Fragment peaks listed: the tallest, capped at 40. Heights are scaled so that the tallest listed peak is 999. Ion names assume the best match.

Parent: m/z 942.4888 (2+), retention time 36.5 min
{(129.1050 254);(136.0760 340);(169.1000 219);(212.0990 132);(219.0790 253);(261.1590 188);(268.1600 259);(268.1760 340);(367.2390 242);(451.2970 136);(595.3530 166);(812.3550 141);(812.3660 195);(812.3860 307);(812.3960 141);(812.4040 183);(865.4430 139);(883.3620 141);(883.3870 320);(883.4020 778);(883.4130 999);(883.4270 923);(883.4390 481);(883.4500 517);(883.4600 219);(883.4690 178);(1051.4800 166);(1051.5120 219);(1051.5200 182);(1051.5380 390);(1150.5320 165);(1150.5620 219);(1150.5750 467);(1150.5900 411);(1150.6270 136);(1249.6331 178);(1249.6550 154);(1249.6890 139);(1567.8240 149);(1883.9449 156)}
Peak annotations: b2 +AP (169.1000), b9 (883.4130), b11 +PA (1051.5120), b12 +V (1150.5750), b13 +V (1249.6331), precursor (1883.9449)
Candidate: APKGDEEGVPAVVIDMSGL
ID confidence: 90%
Mods: none
Molecular formula: C81H134N20O29S
Monoisotopic mass: 1882.9346 Da
Mass error: +15.1 ppm
Cleavages seen: 5 of 18
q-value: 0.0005
Residues the ladder does not order: A1-P2, K3-V9, P10-A11, I14-L19

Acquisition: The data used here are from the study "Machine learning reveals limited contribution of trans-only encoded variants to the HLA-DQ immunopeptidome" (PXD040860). Derived from Homo sapiens. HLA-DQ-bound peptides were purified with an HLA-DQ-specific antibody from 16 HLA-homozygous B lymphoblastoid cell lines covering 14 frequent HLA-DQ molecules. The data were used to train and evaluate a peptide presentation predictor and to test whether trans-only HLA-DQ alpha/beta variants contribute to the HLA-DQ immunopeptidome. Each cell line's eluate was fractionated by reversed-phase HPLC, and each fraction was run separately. Experimental condition: run type: fraction series; strain: IHW09090; material: HLA-homozygous B lymphoblastoid cells; medium: RPMI with 15% fetal bovine serum and sodium pyruvate; extract: HLA-DQ-bound peptides (SPVL3 antibody affinity eluate); fraction: RP-HPLC fraction 25. Protease treatment was omitted before the peptides were measured. Data acquired on TripleTOF 5600.